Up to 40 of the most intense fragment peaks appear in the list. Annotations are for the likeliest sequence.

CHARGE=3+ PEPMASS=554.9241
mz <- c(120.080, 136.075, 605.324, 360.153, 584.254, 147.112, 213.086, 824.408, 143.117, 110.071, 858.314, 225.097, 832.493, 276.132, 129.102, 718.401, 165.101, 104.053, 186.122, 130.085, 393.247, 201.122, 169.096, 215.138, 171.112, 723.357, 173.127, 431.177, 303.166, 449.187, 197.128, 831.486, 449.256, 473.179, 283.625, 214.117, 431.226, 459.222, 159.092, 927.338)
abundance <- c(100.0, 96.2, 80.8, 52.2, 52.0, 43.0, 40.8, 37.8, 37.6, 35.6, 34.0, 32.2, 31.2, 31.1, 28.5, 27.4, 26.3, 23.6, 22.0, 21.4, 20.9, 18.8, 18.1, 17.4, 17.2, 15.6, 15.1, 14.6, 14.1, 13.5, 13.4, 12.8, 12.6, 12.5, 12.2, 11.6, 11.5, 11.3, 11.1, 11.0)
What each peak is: 120.080 (immonium F), 136.075 (immonium Y), 605.324 (y5), 360.153 (internal PDF), 147.112 (y1), 213.086 (internal PD), 110.071 (immonium H), 858.314 (b7), 225.097 (b2), 129.102 (y1-H2O), 718.401 (y6), 104.053 (immonium M), 130.085 (y1-NH3), 393.247 (y3), 201.122 (internal SL), 173.127 (internal SL-CO), 431.177 (b4-H2O), 303.166 (y5++), 449.187 (b4), 197.128 (y3++), 473.179 (b8++), 459.222 (internal PDFV), 927.338 (b8-H2O)
Proposed peptide: HSHSYMDSLPDFVK - near certain, 99%
Elemental formula: C74H107N19O23S | Precursor error: -0.2 ppm | Matched intensity: 67% | Bond coverage: 7 of 13 | Measured neutral mass: 1661.750 Da | Order taken from the database: H1-S2, H3-S4, Y5-D7, P10-D11, F12-V13

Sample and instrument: The sample was digested using trypsin. The mass spectrometer used for acquisition was Q Exactive. The peak lists were processed by MaxQuant, which moves fragments of known charge to their 1+ m/z.